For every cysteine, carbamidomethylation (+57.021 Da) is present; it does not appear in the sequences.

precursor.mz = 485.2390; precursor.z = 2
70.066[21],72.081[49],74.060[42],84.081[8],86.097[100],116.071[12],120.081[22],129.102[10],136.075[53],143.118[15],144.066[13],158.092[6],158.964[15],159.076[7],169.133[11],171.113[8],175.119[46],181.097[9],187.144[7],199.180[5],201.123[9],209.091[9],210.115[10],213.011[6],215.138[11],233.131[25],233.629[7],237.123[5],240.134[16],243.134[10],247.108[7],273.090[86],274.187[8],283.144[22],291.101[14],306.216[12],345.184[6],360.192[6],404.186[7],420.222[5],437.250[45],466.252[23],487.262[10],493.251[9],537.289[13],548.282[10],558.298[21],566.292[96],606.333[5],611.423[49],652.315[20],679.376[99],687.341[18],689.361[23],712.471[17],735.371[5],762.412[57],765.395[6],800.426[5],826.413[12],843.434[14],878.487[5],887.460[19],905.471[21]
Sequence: [Acetyl]-TM[Oxidation]IEYVR
ID confidence: 99%
Runners-up: -
Modified residues: acetylation on the N-terminus and oxidation on M2
Elemental formula: C42H68N10O14S
Monoisotopic mass: 968.4637 Da
Precursor error: -0.3 ppm
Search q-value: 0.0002
Neutral mass: 968.463 Da
Interpreted peaks: 175.119 = y1 | 274.187 = y2 | 437.250 = y3 | 566.292 = y4 | 679.376 = y5 | 826.413 = y6 | 144.066 = b1 | 291.101 = b2 | 404.186 = b3 | 158.092 = y1-NH3 | 420.222 = y3-NH3 | 548.282 = y4-H2O | 762.412 = y6-CH4SO | 273.090 = b2-H2O | 116.071 = a1 | 215.138 = int. IE-CO | 243.134 = int. IE | 72.081 = imm(V) | 74.060 = imm(T) | 86.097 = imm(L/I) | 136.075 = imm(Y)

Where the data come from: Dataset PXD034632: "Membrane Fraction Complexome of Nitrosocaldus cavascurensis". The sample under study is from Candidatus Nitrosocaldus cavascurensis. Conditions of this sample: material: cell membrane fraction; medium: freshwater medium with 1 mM ammonium chloride and 1 mM pyruvate; setting: bioreactor batch culture at 68 °C, pH 7.0; extract: n-dodecyl-beta-D-maltoside solubilized membrane proteins, blue-native PAGE gel bands. The peptides come from proteins digested with trypsin. The peptides were measured on Q Exactive HF. Peaks come from MaxQuant's processed lists, in which most multiply charged fragments are given as 1+.